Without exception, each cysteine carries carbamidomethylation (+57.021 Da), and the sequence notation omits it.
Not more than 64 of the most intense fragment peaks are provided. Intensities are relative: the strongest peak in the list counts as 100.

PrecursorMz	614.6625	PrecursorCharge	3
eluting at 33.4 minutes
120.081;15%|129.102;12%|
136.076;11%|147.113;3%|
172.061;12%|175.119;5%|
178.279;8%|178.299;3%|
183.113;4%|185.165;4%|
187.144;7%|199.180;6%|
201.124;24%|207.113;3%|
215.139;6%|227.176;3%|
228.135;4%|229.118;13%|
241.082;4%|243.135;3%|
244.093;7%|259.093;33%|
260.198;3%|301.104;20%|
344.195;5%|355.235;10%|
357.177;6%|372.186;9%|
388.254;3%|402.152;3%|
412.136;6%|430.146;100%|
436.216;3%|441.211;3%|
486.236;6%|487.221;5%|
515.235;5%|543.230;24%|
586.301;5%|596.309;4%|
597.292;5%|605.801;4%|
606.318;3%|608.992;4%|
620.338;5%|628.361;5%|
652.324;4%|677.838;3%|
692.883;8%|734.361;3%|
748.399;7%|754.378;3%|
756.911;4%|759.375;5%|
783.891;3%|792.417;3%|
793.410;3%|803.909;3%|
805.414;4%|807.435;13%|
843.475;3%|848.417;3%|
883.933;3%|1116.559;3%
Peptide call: DLTQEYLDHLLVNLR, 0.90
PTMs: none
Elemental formula: C82H132N22O26
Monoisotopic mass: 1840.9683 Da
Error: -1.4 ppm
Matched intensity: 18%
Backbone bonds with an ion: 5 of 14
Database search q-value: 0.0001
From protein: Adenylate kinase 7 (Ak7, Q9D2H2)
Location: 205-219
Species: Mus musculus
Precursor neutral mass: 1840.966 Da
Residues whose order the peaks leave open: D1-L2, Y6-L14
Matched peaks:
175.119	y1
628.361	y10++
692.883	y11++
756.911	y12++
807.435	y13++
229.118	b2
748.399	y12-NH3++
201.124	a2
608.992	p-NH3+++
136.076	imm Y

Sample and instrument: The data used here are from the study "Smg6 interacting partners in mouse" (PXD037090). Biological source: Mus musculus. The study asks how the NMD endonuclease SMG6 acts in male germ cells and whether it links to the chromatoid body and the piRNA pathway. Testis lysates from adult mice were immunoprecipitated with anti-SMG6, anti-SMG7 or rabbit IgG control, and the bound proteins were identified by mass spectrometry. The sample: material: chromatoid body from testis; genotype: control (Smg6 floxed, Ngn3-Cre negative); extract: DDX4 immunoprecipitation (chromatoid body isolation). Peptides were generated by digestion with trypsin. Instrument: LTQ Orbitrap Elite; fragmentation: HCD.